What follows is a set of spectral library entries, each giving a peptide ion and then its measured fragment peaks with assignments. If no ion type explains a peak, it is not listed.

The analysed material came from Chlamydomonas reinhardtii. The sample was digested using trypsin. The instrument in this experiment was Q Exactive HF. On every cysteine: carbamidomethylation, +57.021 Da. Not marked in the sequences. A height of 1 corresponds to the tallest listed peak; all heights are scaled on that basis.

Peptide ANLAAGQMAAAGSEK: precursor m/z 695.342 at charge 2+
104.053 [0.010] [M immonium]; 129.102 [0.168] [y1-H2O]; 147.113 [0.054] [y1];
186.087 [0.156] [b2]; 214.119 [0.046] [int(AAA)]; 299.171 [0.151] [b3];
370.211 [0.051] [b4]; 491.249 [0.081] [y5]; 562.286 [0.127] [y6];
633.315 [0.394] [y7]; 764.372 [0.206] [y8]; 949.442 [0.478] [y10];
1020.484 [0.773] [y11]; 1389.688 [1.000] [precursor]
Chance of being right: 99%